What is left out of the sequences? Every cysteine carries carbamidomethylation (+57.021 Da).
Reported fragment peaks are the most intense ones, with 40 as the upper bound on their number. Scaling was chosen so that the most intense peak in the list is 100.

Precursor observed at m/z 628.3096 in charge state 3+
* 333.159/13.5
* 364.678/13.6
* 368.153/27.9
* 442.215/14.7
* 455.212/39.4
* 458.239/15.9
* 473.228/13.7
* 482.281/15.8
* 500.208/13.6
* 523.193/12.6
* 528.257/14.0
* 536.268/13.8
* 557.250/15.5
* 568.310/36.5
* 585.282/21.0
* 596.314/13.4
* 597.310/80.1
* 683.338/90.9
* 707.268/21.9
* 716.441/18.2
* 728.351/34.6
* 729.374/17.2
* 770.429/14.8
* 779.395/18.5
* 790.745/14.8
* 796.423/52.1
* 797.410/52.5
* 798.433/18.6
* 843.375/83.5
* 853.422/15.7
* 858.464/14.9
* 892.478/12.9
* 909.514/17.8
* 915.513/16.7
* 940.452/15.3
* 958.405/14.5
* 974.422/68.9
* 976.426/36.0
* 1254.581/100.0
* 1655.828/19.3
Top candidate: DIKPDNILMDMN[Deamidated]GHIR (90%)
Elemental formula: C79H131N23O26S2
Monoisotopic mass: 1881.9077 Da
Mass error: -0.4 ppm
Share of listed intensity explained: 43%
Cleavages seen: 7 of 15
Protein match: Serine/threonine-protein kinase MRCK alpha (CDC42BPA, Q5VT25)
Protein positions: 201-216
Taxon: Homo sapiens
Observed mass: 1881.907 Da
Residues the ladder does not order: D1-N6, G13-R16
Identified fragments:
683.338,b6
843.375,y7
597.310,y5
974.422,y8
796.423,b7
728.351,y6
779.395,b7-NH3
909.514,b8
482.281,y4
364.678,y6^2+
892.478,b8-NH3

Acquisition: The material is from Homo sapiens. Digestion was done with trypsin. Tandem mass spectra were obtained on timsTOF Pro. Where isotope peaks gave a fragment's charge, it was converted to its singly charged m/z.